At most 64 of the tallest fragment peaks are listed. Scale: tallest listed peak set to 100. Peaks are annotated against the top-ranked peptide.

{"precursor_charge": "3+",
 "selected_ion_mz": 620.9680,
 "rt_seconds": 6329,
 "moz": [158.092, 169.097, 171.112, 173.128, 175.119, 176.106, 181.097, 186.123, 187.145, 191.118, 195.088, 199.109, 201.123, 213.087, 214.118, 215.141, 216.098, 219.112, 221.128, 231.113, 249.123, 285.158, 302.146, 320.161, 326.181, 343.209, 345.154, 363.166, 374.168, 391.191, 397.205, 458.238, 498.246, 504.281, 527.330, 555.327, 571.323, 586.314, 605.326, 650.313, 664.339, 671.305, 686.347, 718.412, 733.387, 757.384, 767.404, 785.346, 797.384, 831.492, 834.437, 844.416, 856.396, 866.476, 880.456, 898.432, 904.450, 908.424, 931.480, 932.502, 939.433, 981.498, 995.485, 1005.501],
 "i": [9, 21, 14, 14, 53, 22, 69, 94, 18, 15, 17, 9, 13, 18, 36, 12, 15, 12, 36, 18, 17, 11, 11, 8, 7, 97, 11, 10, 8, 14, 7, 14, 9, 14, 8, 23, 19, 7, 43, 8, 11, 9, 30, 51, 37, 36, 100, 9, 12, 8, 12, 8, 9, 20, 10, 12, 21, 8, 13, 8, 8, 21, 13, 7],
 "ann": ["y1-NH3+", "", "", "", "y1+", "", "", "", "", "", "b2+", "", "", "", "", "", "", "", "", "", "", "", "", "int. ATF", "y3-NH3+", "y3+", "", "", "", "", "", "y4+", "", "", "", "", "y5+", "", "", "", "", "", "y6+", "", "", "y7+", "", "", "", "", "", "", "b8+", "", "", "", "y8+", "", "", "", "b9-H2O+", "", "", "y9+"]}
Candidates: {"GHN(+0.98)FTLNATFADIDPAR": "70%", "GHNFTLN(+0.98)ATFADIDPAR": "25%"}
Localization is not certain.
Source protein: Intracellular protease/amidase/DJ-1/PfpI family (Rmet_0310, Q1LRN0); Location: 80-96

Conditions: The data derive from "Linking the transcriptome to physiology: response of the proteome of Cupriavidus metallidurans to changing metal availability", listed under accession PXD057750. The sample is from Cupriavidus metallidurans CH34. Sample conditions: medium: Tris-buffered mineral salt medium with sodium gluconate. Digest: trypsin. Mass spectrometer Orbitrap Exploris 480, fragmentation HCD.